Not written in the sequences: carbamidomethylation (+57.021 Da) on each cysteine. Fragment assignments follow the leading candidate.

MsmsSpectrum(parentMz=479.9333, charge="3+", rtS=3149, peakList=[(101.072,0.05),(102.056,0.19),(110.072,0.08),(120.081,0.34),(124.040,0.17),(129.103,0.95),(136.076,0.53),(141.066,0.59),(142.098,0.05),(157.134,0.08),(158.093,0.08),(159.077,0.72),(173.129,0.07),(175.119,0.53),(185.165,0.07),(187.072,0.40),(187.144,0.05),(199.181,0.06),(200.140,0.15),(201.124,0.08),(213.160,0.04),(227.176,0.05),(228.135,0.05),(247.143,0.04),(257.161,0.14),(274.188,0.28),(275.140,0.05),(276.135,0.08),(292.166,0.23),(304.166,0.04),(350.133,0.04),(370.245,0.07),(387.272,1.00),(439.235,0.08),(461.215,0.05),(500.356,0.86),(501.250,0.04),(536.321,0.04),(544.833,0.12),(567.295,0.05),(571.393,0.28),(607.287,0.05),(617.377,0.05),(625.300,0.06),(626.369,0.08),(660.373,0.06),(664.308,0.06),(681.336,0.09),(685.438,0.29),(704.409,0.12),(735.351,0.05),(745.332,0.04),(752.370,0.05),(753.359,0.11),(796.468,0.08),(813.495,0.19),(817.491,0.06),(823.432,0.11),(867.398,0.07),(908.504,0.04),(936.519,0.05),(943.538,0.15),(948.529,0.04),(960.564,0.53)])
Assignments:
- 175.12: y1 +R
- 274.19: y2 +V
- 387.27: y3 +L
- 500.36: y4 +L
- 571.39: y5 +A
- 685.44: y6 +N
- 813.50: y7 +Q
- 960.56: y8 +F
- 544.83: y9++ +K
- 626.37: y10++ +Y
- 187.07: b2 +GE
- 350.13: b3 +Y
- 625.30: b5 +KF
- 753.36: b6 +Q
- 867.40: b7 +N
- 158.09: y1-NH3
- 257.16: y2-NH3
- 370.25: y3-NH3
- 796.47: y7-NH3
- 943.54: y8-NH3
- 536.32: y9-NH3++
- 607.29: b5-H2O
- 735.35: b6-H2O
- 159.08: a2
- 185.17: int(LV-CO)
- 199.18: int(LL-CO)
- 213.16: int(LV)
- 227.18: int(LL)
- 276.14: int(FQ)
- 292.17: int(YK)
- 439.24: int(YKF)
- 461.22: int(FQNA)
- 567.30: int(YKFQ)
- 101.07: imm. Q
- 102.06: imm. E
- 120.08: imm. F
- 136.08: imm. Y
Proposed peptide: GEYKFQNALLVR, secure
PTMs: none
Molecular formula: C66H104N18O18
Theoretical neutral mass: 1436.7776 Da
Precursor error: +0.3 ppm
Backbone bonds with an ion: 10 of 11
Precursor neutral mass: 1436.778 Da
Specificity: one end was not made by the enzyme
Residues whose order the peaks leave open: G1-E2

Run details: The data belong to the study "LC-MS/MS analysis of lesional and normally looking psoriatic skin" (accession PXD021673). Organism: Homo sapiens. Conditions of this sample: material: healthy skin; clinical group: healthy volunteer. Protein digestion was performed with trypsin. The spectra come from Q Exactive, and fragmentation was by HCD.